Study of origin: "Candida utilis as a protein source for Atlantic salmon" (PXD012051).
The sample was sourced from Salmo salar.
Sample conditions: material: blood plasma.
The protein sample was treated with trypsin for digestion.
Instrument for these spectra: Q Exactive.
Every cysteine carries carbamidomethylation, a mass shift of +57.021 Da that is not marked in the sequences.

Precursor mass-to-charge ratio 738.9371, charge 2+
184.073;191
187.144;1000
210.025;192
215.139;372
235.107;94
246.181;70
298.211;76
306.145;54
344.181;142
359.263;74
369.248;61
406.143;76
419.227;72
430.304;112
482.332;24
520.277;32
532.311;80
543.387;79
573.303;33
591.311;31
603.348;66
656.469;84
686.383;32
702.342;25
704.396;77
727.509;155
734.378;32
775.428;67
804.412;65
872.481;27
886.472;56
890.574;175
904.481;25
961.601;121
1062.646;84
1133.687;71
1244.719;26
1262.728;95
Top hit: TLEATAYALLALVK
Posterior probability: 0.99
PTMs: none
Theoretical neutral mass: 1475.8599 Da
Cleavages seen: 11 of 13
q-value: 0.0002
Order not fixed by the main ion series: T1-L2, V13-K14
Peak identities: 187.144 is a2, 215.139 is b2, 235.107 is internal AY, 246.181 is y2, 298.211 is internal ALL, 306.145 is internal AYA, 344.181 is b3, 359.263 is y3, 369.248 is internal ALLA, 419.227 is internal AYAL, 430.304 is y4, 543.387 is y5, 656.469 is y6, 727.509 is y7, 890.574 is y8, 961.601 is y9, 1062.646 is y10, 1133.687 is y11, 1244.719 is y12-H2O, 1262.728 is y12